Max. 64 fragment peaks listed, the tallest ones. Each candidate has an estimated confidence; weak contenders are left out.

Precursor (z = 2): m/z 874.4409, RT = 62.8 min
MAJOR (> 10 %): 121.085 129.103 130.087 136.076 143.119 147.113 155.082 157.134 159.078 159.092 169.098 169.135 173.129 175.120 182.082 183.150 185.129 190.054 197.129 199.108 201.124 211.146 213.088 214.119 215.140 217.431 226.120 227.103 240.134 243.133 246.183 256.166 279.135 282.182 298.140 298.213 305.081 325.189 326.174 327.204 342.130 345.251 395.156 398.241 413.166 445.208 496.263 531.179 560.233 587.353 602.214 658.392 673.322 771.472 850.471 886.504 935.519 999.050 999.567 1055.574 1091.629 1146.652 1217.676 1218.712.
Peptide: [Acetyl]-M[Oxidation]DPEAFLDIANQVVK
Assignment confidence: 0.99
Elemental formula: C77H122N18O26S; Error: +10.0 ppm; Intensity explained: 41%; Bond coverage: 11 of 14; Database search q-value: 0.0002; From protein: Trimeric intracellular cation channel type B (GEV33_010569, A0A8J6HEH1); Position in protein: 1-15; Precursor neutral mass: 1746.867 Da; Stretches of unproven order: P3-E4, F6-L7, N11-Q12
Fragment annotation:
- 129.103: y1-H2O
- 130.087: y1-NH3
- 147.113: y1
- 190.054: b1
- 246.183: y2
- 298.140: int(PEA)
- 305.081: b2
- 327.204: int(QVV)
- 342.130: int(DPE)
- 345.251: y3
- 413.166: int(DPEA)
- 445.208: int(PEAF)
- 531.179: b4
- 587.353: y5
- 602.214: b5
- 658.392: y6
- 673.322: int(PEAFLD)
- 771.472: y7
- 886.504: y8
- 1146.652: y10
- 1217.676: y11

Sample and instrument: Conditions of this sample: material: dried whole insect powder. The peptides come from proteins digested with trypsin. Recorded on Q Exactive HF.